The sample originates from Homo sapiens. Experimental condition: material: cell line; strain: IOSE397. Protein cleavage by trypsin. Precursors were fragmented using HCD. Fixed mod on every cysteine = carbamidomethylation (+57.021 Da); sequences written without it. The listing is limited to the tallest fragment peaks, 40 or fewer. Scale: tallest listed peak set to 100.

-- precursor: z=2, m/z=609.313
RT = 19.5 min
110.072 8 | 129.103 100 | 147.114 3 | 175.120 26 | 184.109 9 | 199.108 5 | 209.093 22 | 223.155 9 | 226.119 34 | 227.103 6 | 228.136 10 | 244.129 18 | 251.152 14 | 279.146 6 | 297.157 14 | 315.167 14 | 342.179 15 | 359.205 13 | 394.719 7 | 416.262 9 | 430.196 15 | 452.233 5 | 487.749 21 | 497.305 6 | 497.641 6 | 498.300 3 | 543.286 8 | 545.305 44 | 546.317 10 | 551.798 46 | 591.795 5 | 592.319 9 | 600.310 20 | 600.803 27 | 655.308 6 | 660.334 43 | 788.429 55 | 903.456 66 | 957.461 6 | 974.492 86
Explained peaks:
175.120 y1
416.262 y3
545.305 y4
660.334 y5
788.429 y6
394.719 y6 2+
903.456 y7
452.233 y7 2+
974.492 y8
487.749 y8 2+
551.798 y9 2+
244.129 b2
315.167 b3
430.196 b4
957.461 y8-NH3
543.286 y9-NH3 2+
226.119 b2-H2O
227.103 b2-NH3
297.157 b3-H2O
655.308 b6-H2O
600.310 precursor-H2O 2+
600.803 precursor-NH3 2+
Sequences that fit:
1) DKADKDEQIR (prob. 0.99)
Modified residues: none | Calculated monoisotopic mass: 1216.6048 Da | Share of listed intensity explained: 70% | Backbone bonds with an ion: 8 of 9 | Species: Homo sapiens | Residues the ladder does not order: Q8-I9